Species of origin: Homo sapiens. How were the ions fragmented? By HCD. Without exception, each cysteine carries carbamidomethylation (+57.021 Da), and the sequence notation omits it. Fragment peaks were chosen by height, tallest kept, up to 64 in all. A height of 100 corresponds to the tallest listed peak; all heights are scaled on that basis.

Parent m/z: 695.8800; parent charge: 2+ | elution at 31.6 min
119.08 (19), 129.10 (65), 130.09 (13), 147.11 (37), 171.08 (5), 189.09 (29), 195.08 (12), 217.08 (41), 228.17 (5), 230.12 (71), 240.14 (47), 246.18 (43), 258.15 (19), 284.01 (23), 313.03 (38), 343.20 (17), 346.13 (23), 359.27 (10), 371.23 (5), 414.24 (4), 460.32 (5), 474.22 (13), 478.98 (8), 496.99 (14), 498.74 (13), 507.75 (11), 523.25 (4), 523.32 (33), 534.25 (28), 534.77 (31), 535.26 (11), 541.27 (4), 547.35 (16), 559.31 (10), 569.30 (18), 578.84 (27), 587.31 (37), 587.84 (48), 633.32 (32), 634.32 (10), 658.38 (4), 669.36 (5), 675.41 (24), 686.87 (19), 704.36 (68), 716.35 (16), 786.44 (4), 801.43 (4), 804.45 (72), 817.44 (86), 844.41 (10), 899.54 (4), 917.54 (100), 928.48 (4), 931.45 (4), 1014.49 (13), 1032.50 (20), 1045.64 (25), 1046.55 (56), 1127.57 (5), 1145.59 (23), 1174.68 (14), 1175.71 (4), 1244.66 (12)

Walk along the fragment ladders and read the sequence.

From precursor m/z 695.8800 and charge 2+, the neutral mass comes to 1389.745 Da.

Here is the y series, read from the C-terminus and starting from water plus a proton (19.018):
y1 147.11: +128.09 = K
y2 246.18: +99.07 = V
y3 359.27: +113.09 = L/I
y4 460.32: +101.05 = T
y5 547.35: +87.03 = S
y6 675.41: +128.06 = Q
y7 804.45: +129.04 = E
y8 917.54: +113.09 = L/I
y9 1045.64: +128.10 = K
y10 1174.68: +129.04 = E
Taking the last y ion from MH+ leaves 216.07 = a gap that fits D + T, or E + S (order open)

b ladder, starting at 1.007 for a proton, read from the N-terminus:
b2 217.08: +216.07 = a gap that fits D + T, or E + S (order open)
b3 346.13: +129.05 = E
b4 474.22: +128.09 = K
b5 587.31: +113.09 = L/I
b6 716.35: +129.04 = E
b7 844.41: +128.06 = Q
b8 931.45: +87.04 = S
b9 1032.50: +101.05 = T
b10 1145.59: +113.09 = L/I
b11 1244.66: +99.07 = V
How far from the last b ion to MH+ minus water? 128.08 = K

So far the sequence reads (216.07 Da)EKLEQSTLVK, with masses in place of the unread parts. L is written for L/I.

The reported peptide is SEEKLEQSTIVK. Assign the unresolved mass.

The gap of 216.07 is SE, calculated 216.075.
Total: 1389.735 Da calculated, 1389.745 Da from the precursor.

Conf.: high, 99%
Fragment matches:
129.10  y1-H2O
130.09  y1-NH3
147.11  y1
189.09  a2
217.08  b2
228.17  y2-H2O
240.14  int EK-H2O
246.18  y2
258.15  int EK
346.13  b3
359.27  y3
371.23  int EKL
460.32  y4
474.22  b4
507.75  b9-H2O++
523.32  y9++
547.35  y5
569.30  b5-H2O
578.84  y10-H2O++
587.31  b5
587.84  y10++
658.38  y6-NH3
675.41  y6
686.87  parent-H2O++
716.35  b6
786.44  y7-H2O
804.45  y7
844.41  b7
899.54  y8-H2O
917.54  y8
931.45  b8
1014.49  b9-H2O
1032.50  b9
1045.64  y9
1127.57  b10-H2O
1145.59  b10
1174.68  y10
1244.66  b11